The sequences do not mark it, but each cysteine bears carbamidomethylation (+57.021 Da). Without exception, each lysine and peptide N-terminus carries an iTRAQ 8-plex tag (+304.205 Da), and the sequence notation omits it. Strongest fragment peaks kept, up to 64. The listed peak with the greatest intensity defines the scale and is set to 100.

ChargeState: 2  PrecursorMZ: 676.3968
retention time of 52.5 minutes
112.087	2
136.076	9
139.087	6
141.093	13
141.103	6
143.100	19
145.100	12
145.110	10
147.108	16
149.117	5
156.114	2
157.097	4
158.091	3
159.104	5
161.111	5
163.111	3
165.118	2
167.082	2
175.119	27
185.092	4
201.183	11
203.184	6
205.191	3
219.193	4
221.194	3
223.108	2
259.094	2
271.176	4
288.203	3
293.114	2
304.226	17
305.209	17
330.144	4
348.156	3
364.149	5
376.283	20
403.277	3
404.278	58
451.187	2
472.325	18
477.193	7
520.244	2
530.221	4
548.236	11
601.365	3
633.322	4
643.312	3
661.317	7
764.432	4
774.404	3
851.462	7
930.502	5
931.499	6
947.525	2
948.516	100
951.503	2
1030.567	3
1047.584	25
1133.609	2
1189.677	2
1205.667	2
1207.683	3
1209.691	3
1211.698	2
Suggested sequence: VPSYQ(deam)ALLR (prob. 0.99)
Elemental formula: C55[13C]7H102N15[15N]O17 | Theoretical neutral mass: 1350.7814 Da | Error: -1.7 ppm | Bond coverage: 8 of 8 | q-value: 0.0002 | From protein: Collagen alpha-1(VI) chain (COL6A1, P12109) | Residues: 1006-1014 | Protein's organism: Homo sapiens | Observed mass: 1350.779 Da | Order not fixed by the main ion series: none
Ions assigned:
112.087	2 R-17 immonium
136.076	9 Y immonium
139.087	6 n/a
141.093	13 n/a
141.103	6 n/a
143.100	19 n/a
145.100	12 n/a
145.110	10 n/a
147.108	16 n/a
149.117	5 n/a
156.114	2 n/a
157.097	4 PS-28 internal
158.091	3 y1-17
159.104	5 n/a
161.111	5 n/a
163.111	3 n/a
165.118	2 n/a
167.082	2 PS-18 internal
175.119	27 y1
185.092	4 PS internal
201.183	11 n/a
203.184	6 n/a
205.191	3 n/a
219.193	4 n/a
221.194	3 n/a
223.108	2 n/a
259.094	2 n/a
271.176	4 y2-17
288.203	3 y2
293.114	2 YQ(deam) internal
304.226	17 n/a
305.209	17 n/a
330.144	4 PSY-18 internal
348.156	3 PSY internal
364.149	5 YQ(deam)A internal
376.283	20 a1
403.277	3 n/a
404.278	58 b1
451.187	2 n/a
472.325	18 y4
477.193	7 n/a
520.244	2 n/a
530.221	4 n/a
548.236	11 PSYQ(deam)A internal
601.365	3 y5
633.322	4 n/a
643.312	3 n/a
661.317	7 PSYQ(deam)AL internal
764.432	4 y6
774.404	3 n/a
851.462	7 y7
930.502	5 y8-18
931.499	6 n/a
947.525	2 n/a
948.516	100 y8
951.503	2 b6
1030.567	3 n/a
1047.584	25 n/a
1133.609	2 n/a
1189.677	2 n/a
1205.667	2 n/a
1207.683	3 n/a
1209.691	3 n/a
1211.698	2 n/a

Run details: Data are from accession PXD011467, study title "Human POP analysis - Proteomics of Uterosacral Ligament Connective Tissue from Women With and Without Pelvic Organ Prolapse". The sample originates from Homo sapiens. Sample conditions: material: uterosacral ligament connective tissue. For digestion, trypsin was used. Analysis was carried out on Q Exactive.